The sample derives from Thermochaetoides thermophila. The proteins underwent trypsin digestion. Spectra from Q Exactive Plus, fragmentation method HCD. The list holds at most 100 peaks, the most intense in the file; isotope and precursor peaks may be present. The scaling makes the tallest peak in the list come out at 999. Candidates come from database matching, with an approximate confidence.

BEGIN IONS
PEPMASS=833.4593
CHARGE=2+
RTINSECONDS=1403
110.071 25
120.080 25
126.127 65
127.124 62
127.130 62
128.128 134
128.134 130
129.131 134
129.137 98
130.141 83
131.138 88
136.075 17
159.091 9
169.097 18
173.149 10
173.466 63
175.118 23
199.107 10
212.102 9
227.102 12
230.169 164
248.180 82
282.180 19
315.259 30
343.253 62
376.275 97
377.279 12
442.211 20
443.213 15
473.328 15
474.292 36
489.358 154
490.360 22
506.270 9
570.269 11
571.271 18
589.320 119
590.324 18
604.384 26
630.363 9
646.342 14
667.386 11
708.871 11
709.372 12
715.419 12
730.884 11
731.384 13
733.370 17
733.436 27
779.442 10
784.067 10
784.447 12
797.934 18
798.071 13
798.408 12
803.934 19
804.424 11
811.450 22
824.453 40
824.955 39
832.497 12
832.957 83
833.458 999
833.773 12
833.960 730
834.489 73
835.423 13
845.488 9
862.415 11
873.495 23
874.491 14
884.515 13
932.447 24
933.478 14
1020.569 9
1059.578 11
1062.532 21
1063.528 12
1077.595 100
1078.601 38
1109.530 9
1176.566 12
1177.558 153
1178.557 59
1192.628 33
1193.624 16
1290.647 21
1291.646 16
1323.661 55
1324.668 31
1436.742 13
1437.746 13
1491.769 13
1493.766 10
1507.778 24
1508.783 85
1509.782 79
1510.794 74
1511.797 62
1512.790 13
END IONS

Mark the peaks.
126.13 is reporter ion, 127.12 is reporter ion, 127.13 is reporter ion, 128.13 is reporter ion, 128.13 is reporter ion, 129.13 is reporter ion, 129.14 is reporter ion, 130.14 is reporter ion, 131.14 is reporter ion, 230.17 is whole tag, 315.26 is a1+, 343.25 is b1+, 376.28 is y1+, 377.28 is y1+ isotope, 474.29 is b2+, 489.36 is y2+, 490.36 is y2+ isotope, 589.32 is b3+, 590.32 is b3+ isotope, 604.38 is y3+, 646.34 is b4+, 715.42 is y4-H2O+, 733.37 is b5+, 824.45 is precursor-H2O++, 824.96 is precursor-H2O++ isotope, 833.46 is precursor++, 833.96 is precursor++ isotope, 1020.57 is y7+, 1059.58 is y8-H2O+, 1062.53 is b8+, 1063.53 is b8+ isotope, 1077.60 is y8+, 1078.60 is y8+ isotope, 1177.56 is b9+, 1178.56 is b9+ isotope, 1192.63 is y9+, 1193.62 is y9+ isotope, 1290.65 is b10+, 1291.65 is b10+ isotope, 1323.66 is y10+, 1324.67 is y10+ isotope

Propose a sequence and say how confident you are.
{"[+229.1629]-LMDGSTVEDIK[+229.1629]": "99%"}